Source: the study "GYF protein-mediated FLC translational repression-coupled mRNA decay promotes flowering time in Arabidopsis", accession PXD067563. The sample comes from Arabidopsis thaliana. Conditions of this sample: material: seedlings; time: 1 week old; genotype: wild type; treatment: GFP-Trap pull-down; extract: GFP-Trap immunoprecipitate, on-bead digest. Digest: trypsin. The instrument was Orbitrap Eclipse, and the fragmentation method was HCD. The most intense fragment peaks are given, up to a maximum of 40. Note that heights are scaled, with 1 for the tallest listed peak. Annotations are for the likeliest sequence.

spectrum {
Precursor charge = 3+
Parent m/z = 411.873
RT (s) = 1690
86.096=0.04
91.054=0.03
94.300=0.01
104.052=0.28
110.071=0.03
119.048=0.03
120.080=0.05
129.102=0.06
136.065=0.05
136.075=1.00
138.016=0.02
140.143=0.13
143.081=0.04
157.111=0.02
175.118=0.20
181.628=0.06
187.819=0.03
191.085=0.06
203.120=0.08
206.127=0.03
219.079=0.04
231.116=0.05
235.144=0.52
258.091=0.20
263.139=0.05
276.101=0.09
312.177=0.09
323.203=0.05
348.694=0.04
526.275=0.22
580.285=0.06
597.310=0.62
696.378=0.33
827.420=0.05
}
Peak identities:
ion	m/z
imm. M	104.052
imm. H	110.071
imm. Y	136.075
y_1	175.118
SM-28 internal	191.085
MV-28 internal	203.120
y_3^2+	206.127
SM internal	219.079
MV internal	231.116
a_2	235.144
GSM-18 internal	258.091
b_2	263.139
GSM internal	276.101
y_2	312.177
y_6^2+	348.694
y_4	526.275
y_5-17	580.285
y_5	597.310
y_6	696.378
y_7	827.420
Sequences that fit:
* YVGSMVADVHR, 99%
Modified residues: none | Monoisotopic mass: 1232.5972 Da | Bond coverage: 8 of 10 | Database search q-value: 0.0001